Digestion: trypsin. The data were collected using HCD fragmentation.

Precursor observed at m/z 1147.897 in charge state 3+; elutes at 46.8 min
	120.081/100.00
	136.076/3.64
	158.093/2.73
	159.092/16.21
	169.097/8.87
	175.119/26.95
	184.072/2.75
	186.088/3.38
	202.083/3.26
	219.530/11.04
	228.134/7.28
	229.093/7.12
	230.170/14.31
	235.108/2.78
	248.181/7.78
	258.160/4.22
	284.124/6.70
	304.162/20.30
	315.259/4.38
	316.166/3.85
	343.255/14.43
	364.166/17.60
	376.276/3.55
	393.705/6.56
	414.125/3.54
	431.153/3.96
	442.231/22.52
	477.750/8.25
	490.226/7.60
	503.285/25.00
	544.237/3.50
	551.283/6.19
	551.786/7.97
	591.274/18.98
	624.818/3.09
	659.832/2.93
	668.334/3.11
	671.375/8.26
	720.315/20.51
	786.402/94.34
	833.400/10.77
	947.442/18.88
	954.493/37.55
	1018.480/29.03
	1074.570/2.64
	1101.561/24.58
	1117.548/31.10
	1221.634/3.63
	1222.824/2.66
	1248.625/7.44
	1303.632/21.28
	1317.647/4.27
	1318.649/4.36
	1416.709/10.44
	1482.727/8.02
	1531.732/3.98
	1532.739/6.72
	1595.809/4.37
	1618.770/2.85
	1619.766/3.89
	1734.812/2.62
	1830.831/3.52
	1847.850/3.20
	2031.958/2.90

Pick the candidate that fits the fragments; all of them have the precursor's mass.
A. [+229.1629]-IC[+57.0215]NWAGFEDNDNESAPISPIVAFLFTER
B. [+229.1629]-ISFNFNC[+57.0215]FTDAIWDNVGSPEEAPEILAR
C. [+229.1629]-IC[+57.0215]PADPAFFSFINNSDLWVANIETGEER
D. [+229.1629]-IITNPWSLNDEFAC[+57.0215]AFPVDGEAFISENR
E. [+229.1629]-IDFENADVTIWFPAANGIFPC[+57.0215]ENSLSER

It's C: [+229.1629]-IC[+57.0215]PADPAFFSFINNSDLWVANIETGEER. b and y ions matched in the spectrum: 5 for A, 2 for B, 22 for C, 2 for D and 3 for E.

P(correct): 99%
Ions assigned: 120.081 imm(F), 158.093 y1-17, 159.092 imm(W), 169.097 internal PA, 175.119 y1, 184.072 internal NS-18, 186.088 internal AN, 202.083 internal NS, 228.134 internal IN, 229.093 internal NN, 230.170 intact tag, 235.108 internal FS, 284.124 internal PAD, 304.162 y2, 315.259 a1, 316.166 internal PAF, 343.255 b1, 431.153 internal NNSD, 490.226 y4, 503.285 b2, 591.274 y5, 671.375 b4, 720.315 y6, 786.402 b5, 833.400 y7, 947.442 y8, 954.493 b7, 1018.480 y9, 1101.561 b8, 1117.548 y10, 1248.625 b9, 1303.632 y11, 1317.647 b10-18, 1318.649 b10-18+i, 1416.709 y12, 1482.727 b11, 1531.732 y13, 1532.739 y13+i, 1595.809 b12, 1618.770 y14, 1619.766 y14+i